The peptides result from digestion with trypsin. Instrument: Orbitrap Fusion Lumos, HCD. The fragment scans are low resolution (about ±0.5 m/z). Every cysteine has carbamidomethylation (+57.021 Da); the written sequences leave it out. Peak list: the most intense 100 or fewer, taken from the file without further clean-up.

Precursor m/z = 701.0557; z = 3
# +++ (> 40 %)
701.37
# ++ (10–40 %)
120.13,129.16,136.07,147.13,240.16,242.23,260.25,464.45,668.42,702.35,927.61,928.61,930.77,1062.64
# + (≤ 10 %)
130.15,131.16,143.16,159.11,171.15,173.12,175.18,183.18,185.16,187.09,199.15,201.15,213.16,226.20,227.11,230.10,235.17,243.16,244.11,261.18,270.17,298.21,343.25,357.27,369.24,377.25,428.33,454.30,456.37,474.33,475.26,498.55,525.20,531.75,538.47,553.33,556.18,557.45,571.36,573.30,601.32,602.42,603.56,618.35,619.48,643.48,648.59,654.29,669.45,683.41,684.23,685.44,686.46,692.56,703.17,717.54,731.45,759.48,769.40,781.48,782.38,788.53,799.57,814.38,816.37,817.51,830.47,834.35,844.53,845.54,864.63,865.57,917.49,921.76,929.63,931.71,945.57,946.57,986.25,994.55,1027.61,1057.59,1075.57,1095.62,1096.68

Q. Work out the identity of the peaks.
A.
m/z 147.13: y1
m/z 260.25: y2
m/z 474.33: y4
m/z 602.42: y5
m/z 717.54: y6
m/z 830.47: y7
m/z 927.61: y8
m/z 464.45: y8^2
m/z 930.77: y16^2
m/z 994.55: y17^2
m/z 242.23: b2
m/z 357.27: b3
m/z 618.35: b5
m/z 731.45: b6
m/z 1075.57: b9
m/z 538.47: b9^2
m/z 129.16: y1-H2O
m/z 456.37: y4-H2O
m/z 601.32: b5-NH3
m/z 1057.59: b9-H2O
m/z 946.57: a8
m/z 120.13: immonium F
m/z 928.61: y8 M+1

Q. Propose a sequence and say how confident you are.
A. IQDNFLKDTVPLDKVDLK (confidence 99%)

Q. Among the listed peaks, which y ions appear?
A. y1, y2, y4, y5, y6, y7, y8, y16 and y17.